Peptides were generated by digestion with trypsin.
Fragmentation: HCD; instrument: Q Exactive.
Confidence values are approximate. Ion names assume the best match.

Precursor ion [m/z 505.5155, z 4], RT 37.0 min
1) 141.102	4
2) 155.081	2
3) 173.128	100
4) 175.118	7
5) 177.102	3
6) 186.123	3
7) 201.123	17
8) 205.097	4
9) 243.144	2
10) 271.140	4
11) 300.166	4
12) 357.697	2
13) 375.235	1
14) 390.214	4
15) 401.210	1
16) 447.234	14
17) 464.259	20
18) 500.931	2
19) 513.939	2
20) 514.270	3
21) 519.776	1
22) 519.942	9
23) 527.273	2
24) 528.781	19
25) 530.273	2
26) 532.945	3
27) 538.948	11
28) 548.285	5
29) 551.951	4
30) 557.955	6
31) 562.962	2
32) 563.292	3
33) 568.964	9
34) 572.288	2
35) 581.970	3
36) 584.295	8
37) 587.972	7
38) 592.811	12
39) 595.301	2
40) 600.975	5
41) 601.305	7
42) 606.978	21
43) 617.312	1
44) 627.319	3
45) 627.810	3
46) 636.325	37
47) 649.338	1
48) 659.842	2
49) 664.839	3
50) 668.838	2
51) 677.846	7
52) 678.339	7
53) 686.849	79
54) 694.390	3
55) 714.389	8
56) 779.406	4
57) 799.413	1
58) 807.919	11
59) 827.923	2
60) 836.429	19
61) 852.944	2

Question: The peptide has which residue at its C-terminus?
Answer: That is arginine (R).

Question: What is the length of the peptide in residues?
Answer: Residue count: 17.

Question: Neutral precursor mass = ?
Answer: M = (m/z − 1.00728) × 4 = 2018.033 Da.

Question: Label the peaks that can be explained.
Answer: 173.128 is a2+, 175.118 is y1+, 177.102 is int. FG-CO, 201.123 is b2+, 205.097 is int. FG, 243.144 is y4-H2O++, 300.166 is y5-H2O++, 357.697 is y6++, 375.235 is y3+, 447.234 is int. FGK[+114.0429], 464.259 is y8++, 519.776 is y9-H2O++, 528.781 is y9++, 538.948 is y13+++, 548.285 is int. FGK[+114.0429]T, 557.955 is y14+++, 584.295 is y10-NH3++, 592.811 is y10++, 606.978 is y15+++, 627.319 is y11-H2O++, 627.810 is y11-NH3++, 636.325 is y11++, 677.846 is y12-H2O++, 678.339 is y12-NH3++, 686.849 is y12++, 714.389 is y6+, 799.413 is y13-NH3++, 807.919 is y13++, 827.923 is y14-NH3++, 836.429 is y14++

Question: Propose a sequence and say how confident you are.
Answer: SLFGK[+114.0429]TSQEGRPNQSLR [very high, 99%]

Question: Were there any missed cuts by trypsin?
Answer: There are none.

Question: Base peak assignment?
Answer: m/z 173.128 is labelled a2+, which refers to the first 2 residues (SL), charge 1+, minus CO.

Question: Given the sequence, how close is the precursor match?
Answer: Compared with the calculated m/z (505.5146), the error amounts to +1.8 ppm.